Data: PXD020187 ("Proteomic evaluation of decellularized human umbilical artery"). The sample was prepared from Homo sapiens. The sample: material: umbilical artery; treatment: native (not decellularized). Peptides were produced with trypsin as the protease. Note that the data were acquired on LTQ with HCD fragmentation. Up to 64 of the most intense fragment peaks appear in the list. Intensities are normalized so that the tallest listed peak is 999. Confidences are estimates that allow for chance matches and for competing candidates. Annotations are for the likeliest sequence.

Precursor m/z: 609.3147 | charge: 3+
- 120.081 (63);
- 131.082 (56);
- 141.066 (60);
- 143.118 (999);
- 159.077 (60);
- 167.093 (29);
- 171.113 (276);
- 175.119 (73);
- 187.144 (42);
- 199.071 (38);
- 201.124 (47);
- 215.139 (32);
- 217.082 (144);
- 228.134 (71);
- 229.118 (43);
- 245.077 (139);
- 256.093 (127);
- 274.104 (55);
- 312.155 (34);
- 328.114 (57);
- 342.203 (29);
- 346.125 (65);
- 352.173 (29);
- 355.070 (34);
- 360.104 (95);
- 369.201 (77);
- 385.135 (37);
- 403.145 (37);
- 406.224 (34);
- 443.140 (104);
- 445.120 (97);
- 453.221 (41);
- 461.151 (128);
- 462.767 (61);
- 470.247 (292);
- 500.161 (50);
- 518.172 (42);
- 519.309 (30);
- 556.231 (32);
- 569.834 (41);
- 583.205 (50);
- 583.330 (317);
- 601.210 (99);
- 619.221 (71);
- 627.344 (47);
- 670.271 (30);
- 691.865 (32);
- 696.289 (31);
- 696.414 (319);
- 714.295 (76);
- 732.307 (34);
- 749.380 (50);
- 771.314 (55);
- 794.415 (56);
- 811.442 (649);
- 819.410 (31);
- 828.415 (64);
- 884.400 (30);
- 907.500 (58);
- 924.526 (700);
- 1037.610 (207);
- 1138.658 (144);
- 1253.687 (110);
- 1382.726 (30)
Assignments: {"y1 +R": 175.119, "y2 +H[Carbamidomethyl]": 369.201, "y3 +T": 470.247, "y4 +I": 583.330, "y5 +I": 696.414, "y6 +D": 811.442, "y6 2+": 406.224, "y7 +I": 924.526, "y7 2+": 462.767, "y8 +I": 1037.610, "y8 2+": 519.309, "y9 +T": 1138.658, "y9 2+": 569.834, "y10 +D": 1253.687, "y10 2+": 627.344, "y11 +E": 1382.726, "y11 2+": 691.865, "y12 2+ +D": 749.380, "y14 2+ +GT": 828.415, "b2 +GL": 171.113, "b3 +G": 228.134, "y2-NH3": 352.173, "y3-NH3": 453.221, "y6-NH3": 794.415, "y7-NH3": 907.500, "y14-H2O 2+": 819.410, "b7-H2O": 670.271, "b8-H2O": 771.314, "b9-H2O": 884.400, "a2": 143.118, "internal GT-CO": 131.082, "internal GT-H2O": 141.066, "internal GT": 159.077, "internal TI-CO": 187.144, "internal TD-H2O": 199.071, "internal ID-CO": 201.124, "internal TI": 215.139, "internal TD": 217.082, "internal ID": 229.118, "internal DE": 245.077, "internal GTD-H2O": 256.093, "internal GTD": 274.104, "internal TDE-H2O": 328.114, "internal IID": 342.203, "internal TDE": 346.125, "internal DED": 360.104, "internal GTDE": 403.145, "internal TDED": 461.151}
Suggested sequence: GLGTDEDTIIDIITH[Carbamidomethyl]R (0.90)
Calculated mass: 1824.9218 Da
Error: +0.3 ppm
Matched intensity: 88%
Cleavages seen: 14 of 15
Protein match: Annexin A6 (ANXA6, P08133)
Location: 378-393
Taxon: Homo sapiens
Neutral mass: 1824.922 Da